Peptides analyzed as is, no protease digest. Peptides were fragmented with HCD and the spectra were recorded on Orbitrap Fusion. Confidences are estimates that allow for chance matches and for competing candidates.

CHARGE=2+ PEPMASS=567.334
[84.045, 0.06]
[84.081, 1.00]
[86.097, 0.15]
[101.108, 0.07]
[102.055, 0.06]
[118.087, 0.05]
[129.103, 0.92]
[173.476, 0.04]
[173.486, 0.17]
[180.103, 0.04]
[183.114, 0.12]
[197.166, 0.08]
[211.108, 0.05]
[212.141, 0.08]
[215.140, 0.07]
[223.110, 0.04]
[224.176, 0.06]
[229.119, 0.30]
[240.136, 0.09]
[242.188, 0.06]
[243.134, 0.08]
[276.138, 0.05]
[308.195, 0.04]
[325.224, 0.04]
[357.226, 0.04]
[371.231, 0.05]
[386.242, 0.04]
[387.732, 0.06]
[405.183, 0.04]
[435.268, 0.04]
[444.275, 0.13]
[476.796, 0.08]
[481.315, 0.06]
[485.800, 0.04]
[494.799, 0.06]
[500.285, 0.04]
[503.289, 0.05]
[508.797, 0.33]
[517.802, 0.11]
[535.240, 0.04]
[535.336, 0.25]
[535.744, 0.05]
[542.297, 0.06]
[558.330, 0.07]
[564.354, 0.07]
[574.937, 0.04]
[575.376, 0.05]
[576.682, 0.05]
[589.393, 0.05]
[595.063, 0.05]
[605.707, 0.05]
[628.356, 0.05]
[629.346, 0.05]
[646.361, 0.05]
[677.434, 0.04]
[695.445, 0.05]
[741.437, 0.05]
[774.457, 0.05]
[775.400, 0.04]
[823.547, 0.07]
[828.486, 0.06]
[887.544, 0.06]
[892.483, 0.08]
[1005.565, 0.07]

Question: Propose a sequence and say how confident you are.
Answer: {"KLM[Oxidation]KEKLEV": 0.99}

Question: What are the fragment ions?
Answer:
84.045,immonium E-H2O
84.081,immonium K-NH3
86.097,immonium L/I
101.108,a_1
102.055,immonium E
118.087,y_1
224.176,b_2-H2O
229.119,y_2-H2O
242.188,b_2
325.224,b_3-CH4SO
371.231,int(EKL)
386.242,int(KEK)
387.732,b_6²⁺
405.183,int(M[Oxidation]KE)
435.268,b_7-H2O²⁺
444.275,b_7²⁺
500.285,b_4-NH3
503.289,y_8²⁺
508.797,b_8²⁺
535.336,p-CH4SO²⁺
558.330,p-H2O²⁺
628.356,b_5-H2O
646.361,b_5
774.457,b_6
823.547,b_7-CH4SO
828.486,y_7-CH4SO
887.544,b_7
892.483,y_7
1005.565,y_8

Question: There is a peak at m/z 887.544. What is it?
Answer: Assignment for m/z 887.544: b_7, i.e. the first 7 residues (KLMKEKL), charge 1+.